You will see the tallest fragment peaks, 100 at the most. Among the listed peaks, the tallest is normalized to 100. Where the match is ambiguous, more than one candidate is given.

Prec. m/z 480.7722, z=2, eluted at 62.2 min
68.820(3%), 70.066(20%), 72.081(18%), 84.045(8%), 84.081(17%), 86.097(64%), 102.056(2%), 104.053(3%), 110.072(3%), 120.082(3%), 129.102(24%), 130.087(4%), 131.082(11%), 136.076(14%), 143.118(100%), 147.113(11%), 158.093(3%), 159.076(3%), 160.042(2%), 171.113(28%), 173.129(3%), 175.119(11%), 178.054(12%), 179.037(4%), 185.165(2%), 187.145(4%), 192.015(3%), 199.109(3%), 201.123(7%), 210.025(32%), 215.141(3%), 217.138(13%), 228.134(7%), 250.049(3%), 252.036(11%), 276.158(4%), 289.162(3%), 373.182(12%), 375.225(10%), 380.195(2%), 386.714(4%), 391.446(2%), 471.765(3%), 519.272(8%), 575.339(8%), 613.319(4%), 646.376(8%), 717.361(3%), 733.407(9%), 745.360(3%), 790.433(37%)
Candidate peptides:
1) GLGSASLVEK, near certain
Molecular formula: C41H73N11O15; Calculated mass: 959.5288 Da; Intensity explained: 67%; Bonds covered: 7 of 9; Protein's organism: Drosophila melanogaster; Order not shown by the fragments: G1-L2, S6-L7
Fragment matches: Imm-V at 72.081, Imm-E-H2O at 84.045, Imm-K-NH3 at 84.081, Imm-L/I at 86.097, Imm-E at 102.056, y1-H2O at 129.102, y1-NH3 at 130.087, internal-SA-CO at 131.082, a2 at 143.118, y1 at 147.113, internal-SA at 159.076, b2 at 171.113, internal-SL-CO at 173.129, internal-SL at 201.123, b3 at 228.134, y2 at 276.158, y3 at 375.225, y8-H2O 2+ at 386.714, precursor-H2O 2+ at 471.765, y5 at 575.339, y6 at 646.376, y7 at 733.407, y8 at 790.433

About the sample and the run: Organism of origin: Drosophila melanogaster. The proteins underwent trypsin digestion. Spectra from Q Exactive.